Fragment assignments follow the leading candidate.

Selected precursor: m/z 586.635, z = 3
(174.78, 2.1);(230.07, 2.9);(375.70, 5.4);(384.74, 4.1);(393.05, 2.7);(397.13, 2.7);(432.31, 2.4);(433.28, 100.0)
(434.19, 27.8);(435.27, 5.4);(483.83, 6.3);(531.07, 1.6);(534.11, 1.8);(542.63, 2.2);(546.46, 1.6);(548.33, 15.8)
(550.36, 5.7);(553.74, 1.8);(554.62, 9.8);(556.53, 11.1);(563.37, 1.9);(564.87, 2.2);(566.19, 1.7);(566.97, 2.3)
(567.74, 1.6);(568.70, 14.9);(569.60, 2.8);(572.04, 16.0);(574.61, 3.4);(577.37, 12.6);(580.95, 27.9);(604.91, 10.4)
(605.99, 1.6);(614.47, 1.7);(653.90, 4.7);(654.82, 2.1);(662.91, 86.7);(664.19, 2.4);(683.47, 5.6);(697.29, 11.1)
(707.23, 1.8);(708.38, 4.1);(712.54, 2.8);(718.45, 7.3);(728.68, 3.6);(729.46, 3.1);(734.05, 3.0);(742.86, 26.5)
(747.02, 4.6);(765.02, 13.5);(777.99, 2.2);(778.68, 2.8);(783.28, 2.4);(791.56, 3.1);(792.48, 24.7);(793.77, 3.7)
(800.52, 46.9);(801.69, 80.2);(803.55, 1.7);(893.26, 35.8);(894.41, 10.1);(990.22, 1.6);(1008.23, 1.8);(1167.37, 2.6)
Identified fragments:
- b2 2+, 375.70
- b1, 393.05
- b3 2+, 433.28
- b4 2+, 483.83
- b5 2+, 548.33
- precursor-H2O 3+, 580.95
- b7-H2O 2+, 653.90
- b7 2+, 662.91
- y9 2+, 683.47
- b8 2+, 742.86
- b9 2+, 792.48
- y7, 893.26
- y7 M+1, 894.41
Peptide candidates:
1. (+229.16)-YK(+229.16)DTENDC(+57.02)VR [almost certain]
Mods: a TMT 6/10/11-plex tag on the N-terminus, a TMT 6/10/11-plex tag on K2 and carbamidomethylation on C8
Calculated mass: 1756.8820 Da
Backbone bonds with an ion: 8 of 9
Protein match: Cytochrome c lysine N-methyltransferase 1 (CTM1, P38818)
Neutral mass: 1756.883 Da

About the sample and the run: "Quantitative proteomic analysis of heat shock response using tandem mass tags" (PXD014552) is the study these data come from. The origin of the sample is Saccharomyces cerevisiae. Experimental condition: run type: fraction series; method: TMT 2-plex, multinotch SPS-MS3, Orbitrap Fusion; fraction: fraction 15. The fragment scans are low resolution (about ±0.5 m/z).